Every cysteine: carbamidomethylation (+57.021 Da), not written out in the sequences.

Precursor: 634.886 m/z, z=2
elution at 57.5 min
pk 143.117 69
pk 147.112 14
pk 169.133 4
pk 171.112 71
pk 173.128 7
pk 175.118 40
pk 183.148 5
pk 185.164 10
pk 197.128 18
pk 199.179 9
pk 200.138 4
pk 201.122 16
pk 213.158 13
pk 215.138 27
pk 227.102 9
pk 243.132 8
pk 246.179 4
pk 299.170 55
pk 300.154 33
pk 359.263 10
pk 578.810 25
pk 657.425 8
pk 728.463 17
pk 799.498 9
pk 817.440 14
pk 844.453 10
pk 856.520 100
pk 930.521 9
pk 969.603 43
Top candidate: GIELGAANALLVK (0.99)
Elemental formula: C57H101N15O17; Monoisotopic mass: 1267.7500 Da; Share of listed intensity explained: 74%; Backbone bonds with an ion: 9 of 12
Annotation:
pk 143.117 69 <a2>
pk 147.112 14 <y1>
pk 169.133 4 <none>
pk 171.112 71 <b2>
pk 173.128 7 <none>
pk 175.118 40 <none>
pk 183.148 5 <none>
pk 185.164 10 <int(LV-CO)>
pk 197.128 18 <none>
pk 199.179 9 <none>
pk 200.138 4 <none>
pk 201.122 16 <none>
pk 213.158 13 <int(LV)>
pk 215.138 27 <int(IE-CO)>
pk 227.102 9 <none>
pk 243.132 8 <int(IE)>
pk 246.179 4 <y2>
pk 299.170 55 <int(NAL)>
pk 300.154 33 <b3>
pk 359.263 10 <y3>
pk 578.810 25 <none>
pk 657.425 8 <y6>
pk 728.463 17 <y7>
pk 799.498 9 <y8>
pk 817.440 14 <none>
pk 844.453 10 <none>
pk 856.520 100 <y9>
pk 930.521 9 <none>
pk 969.603 43 <y10>

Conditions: Sample conditions: organism: Homo sapiens; material: dental calculus (ancient). The peptides result from digestion with trypsin. MS instrument: Q Exactive HF.